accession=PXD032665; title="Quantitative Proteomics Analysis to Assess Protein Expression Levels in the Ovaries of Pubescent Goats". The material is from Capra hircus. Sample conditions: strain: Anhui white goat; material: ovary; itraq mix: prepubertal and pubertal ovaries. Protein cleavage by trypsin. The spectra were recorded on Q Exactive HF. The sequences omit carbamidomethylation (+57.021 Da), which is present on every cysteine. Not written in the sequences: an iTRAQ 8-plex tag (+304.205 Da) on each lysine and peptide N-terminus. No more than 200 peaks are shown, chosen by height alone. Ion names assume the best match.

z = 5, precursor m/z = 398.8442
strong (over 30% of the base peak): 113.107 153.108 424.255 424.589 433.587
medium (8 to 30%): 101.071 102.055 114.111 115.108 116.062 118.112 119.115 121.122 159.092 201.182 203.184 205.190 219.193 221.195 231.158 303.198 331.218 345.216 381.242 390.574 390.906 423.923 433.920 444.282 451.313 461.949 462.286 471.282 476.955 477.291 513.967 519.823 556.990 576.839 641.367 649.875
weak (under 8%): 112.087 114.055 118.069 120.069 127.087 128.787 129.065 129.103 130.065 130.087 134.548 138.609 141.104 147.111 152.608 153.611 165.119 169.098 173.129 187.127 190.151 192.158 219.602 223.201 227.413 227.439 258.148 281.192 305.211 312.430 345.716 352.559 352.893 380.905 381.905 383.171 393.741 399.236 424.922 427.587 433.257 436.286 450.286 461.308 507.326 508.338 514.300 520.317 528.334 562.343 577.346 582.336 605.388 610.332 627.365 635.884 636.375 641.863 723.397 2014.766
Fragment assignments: 101.07 immonium Q | 102.06 immonium E | 112.09 immonium R-NH3 | 113.11 reporter ion | 114.11 reporter ion | 115.11 reporter ion | 118.11 reporter ion | 119.12 reporter ion | 121.12 reporter ion | 231.16 b1²⁺ | 305.21 intact tag | 345.22 b3²⁺ | 345.72 b3²⁺ M+1 | 352.56 b6³⁺ | 352.89 b6³⁺ M+1 | 390.57 b7³⁺ | 390.91 b7³⁺ M+1 | 393.74 b4²⁺ | 433.59 b8³⁺ | 433.92 b8³⁺ M+1 | 450.29 b5²⁺ | 451.31 y1 | 461.31 b1 | 471.28 b9³⁺ | 513.97 b10³⁺ | 514.30 b10³⁺ M+1 | 519.82 b6-NH3²⁺ | 528.33 b6²⁺ | 562.34 y2-NH3 | 576.84 b7-NH3²⁺ | 577.35 b7-NH3²⁺ M+1 | 610.33 int PLRNE | 641.37 b8-NH3²⁺ | 641.86 b8-NH3²⁺ M+1 | 649.88 b8²⁺
Best candidate: RVEPLRNELQK
Chance of being right: 99%
PTMs: only the fixed ones
Formula: C73[13C]14H152N26[15N]2O24
Calculated mass: 1989.1945 Da
Precursor mass error: -4.9 ppm
Share of listed intensity explained: 44%
Cleavages seen: 9 of 10